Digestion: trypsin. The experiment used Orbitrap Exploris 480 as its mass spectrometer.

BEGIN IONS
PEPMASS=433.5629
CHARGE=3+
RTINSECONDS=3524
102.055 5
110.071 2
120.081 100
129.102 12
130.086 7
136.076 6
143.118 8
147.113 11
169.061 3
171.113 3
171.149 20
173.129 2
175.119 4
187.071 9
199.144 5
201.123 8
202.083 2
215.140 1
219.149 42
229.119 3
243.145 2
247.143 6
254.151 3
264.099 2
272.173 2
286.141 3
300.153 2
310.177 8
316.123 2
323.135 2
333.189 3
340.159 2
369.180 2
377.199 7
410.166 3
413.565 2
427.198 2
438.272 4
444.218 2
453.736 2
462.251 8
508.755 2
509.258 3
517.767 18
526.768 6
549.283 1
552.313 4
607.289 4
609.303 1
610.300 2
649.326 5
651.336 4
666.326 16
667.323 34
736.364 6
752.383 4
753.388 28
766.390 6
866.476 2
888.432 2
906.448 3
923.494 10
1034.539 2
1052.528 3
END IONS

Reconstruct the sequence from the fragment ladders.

Precursor record: m/z 433.5629 | charge 3+ | neutral mass 1297.667 Da.

We read the y series from the C-terminus, starting from water plus a proton (19.018):
y1 147.113: +128.095 = K
y2 310.177: +163.064 = Y
y3 438.272: +128.095 = K
y4 552.313: +114.041 = N
y6 753.388: +201.075 = a gap that may be N + S (this step gives no order)
y7 866.476: +113.088 = L/I
y8 923.494: +57.018 = G
y9 1052.528: +129.034 = E
Spacing between the final y ion and MH+: 246.15 = a gap that may be F + V (this step gives no order)

Combined: [246.15 Da]EGL[201.075 Da]NKYK. These steps give only the mass of each gap. I and L are not distinguished.

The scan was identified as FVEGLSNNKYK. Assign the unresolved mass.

246.15 Da is FV, whose residues add up to 246.137.
201.075 Da is SN, whose residues add up to 201.075.
Its calculated mass is 1297.667 Da, and the precursor gives 1297.667.

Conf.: 99%
Matched peaks: immonium F 120.081, a2 219.149, y6 753.388, y9-H2O++ 517.767, y1-H2O 129.102, y1 147.113, y8 923.494, internal EG 187.071, internal LS 201.123, internal GL-CO 143.118, y8++ 462.251, y2 310.177, y6++ 377.199, y1-NH3 130.086, b2 247.143, y6-NH3 736.364, y9++ 526.768, immonium Y 136.076, immonium E 102.055, y5-NH3 649.326, y4 552.313, y3 438.272, internal VE 229.119, internal EG-H2O 169.061, internal GL 171.113, internal VEG 286.141, y9 1052.528, y7 866.476, internal LS-CO 173.129, internal NK 243.145, y8-NH3++ 453.736, internal SNNK 444.218, internal SN 202.083, y9-H2O 1034.539, internal SNN 316.123